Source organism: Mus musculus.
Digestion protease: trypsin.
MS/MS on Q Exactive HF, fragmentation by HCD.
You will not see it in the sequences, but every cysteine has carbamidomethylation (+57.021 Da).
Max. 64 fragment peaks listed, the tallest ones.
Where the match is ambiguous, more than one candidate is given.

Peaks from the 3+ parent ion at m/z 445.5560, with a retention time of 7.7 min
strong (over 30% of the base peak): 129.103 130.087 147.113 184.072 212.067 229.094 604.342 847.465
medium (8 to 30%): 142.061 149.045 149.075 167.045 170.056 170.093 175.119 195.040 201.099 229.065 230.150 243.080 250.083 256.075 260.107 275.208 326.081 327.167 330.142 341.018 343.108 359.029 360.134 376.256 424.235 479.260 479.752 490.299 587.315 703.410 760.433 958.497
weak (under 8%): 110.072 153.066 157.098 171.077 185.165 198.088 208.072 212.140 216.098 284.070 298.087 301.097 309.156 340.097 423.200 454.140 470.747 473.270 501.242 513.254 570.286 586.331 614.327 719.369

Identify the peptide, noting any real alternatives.
NNMQSGVNNTKK
ID confidence: confident, 99%

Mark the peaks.
  129.103 y1-H2O
  604.342 y5
  847.465 y8
  229.094 b2
  147.113 y1
  130.087 y1-NH3
  212.067 b2-NH3
  587.315 y5-NH3
  760.433 y7
  490.299 y4
  479.752 y9-NH3++
  343.108 b3-NH3
  376.256 y3
  275.208 y2
  230.150 internal TK
  260.107 internal MQ
  424.235 y8++
  360.134 b3
  958.497 y9-NH3
  703.410 y6
  330.142 internal NNT
  479.260 y9-H2O++
  201.099 a2
  586.331 y5-H2O
  216.098 internal QS
  473.270 y4-NH3
  198.088 internal QS-H2O
  212.140 internal TK-H2O
  157.098 internal GV

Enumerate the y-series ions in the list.
y1, y2, y3, y4, y5, y6, y7 and y8.

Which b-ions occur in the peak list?
b2 and b3.